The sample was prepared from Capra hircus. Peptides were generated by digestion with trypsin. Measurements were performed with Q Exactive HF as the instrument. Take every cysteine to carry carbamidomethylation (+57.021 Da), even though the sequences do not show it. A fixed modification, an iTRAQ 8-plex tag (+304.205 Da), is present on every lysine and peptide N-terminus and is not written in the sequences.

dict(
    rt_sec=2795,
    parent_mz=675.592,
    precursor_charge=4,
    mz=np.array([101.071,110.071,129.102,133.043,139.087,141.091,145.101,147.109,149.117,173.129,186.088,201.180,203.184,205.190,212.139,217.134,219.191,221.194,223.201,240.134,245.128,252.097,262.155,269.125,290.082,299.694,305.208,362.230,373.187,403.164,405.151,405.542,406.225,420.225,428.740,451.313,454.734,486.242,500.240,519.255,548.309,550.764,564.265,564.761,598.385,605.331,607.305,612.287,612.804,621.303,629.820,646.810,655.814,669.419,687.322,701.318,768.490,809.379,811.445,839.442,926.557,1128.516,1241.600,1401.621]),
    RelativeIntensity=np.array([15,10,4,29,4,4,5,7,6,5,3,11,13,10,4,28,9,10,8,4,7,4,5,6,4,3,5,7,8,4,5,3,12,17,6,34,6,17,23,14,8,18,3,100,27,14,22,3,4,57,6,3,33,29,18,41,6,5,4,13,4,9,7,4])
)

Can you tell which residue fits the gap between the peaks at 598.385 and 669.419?
Observed 71.034, residue mass 71.037, matched to alanine (A).

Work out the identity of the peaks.
- 451.313: y1+ +K
- 598.385: y2+ +F
- 299.694: y2++
- 669.419: y3+ +A
- 768.490: y4+ +V
- 926.557: y6+ +GT
- 362.230: b1+ +G
- 548.309: b2+ +W
- 605.331: b3+ +G
- 839.442: b5+ +PH
- 420.225: b5++
- 500.240: b6++ +C
- 1128.516: b7+ +E
- 564.761: b7++
- 1241.600: b8+ +I
- 621.303: b8++
- 1401.621: b9+ +C
- 701.318: b9++
- 811.445: a5+
- 186.088: internal-QG
- 217.134: internal-PF-CO
- 245.128: internal-PF
- 373.187: internal-PFQ
- 403.164: internal-CEI
- 101.071: Imm-Q
- 110.071: Imm-H
- 133.043: Imm-C(cam)

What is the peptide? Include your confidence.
{"GWGPHCEICPFQGTVAFK": "99%"}

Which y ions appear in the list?
y1, y2, y3, y4 and y6.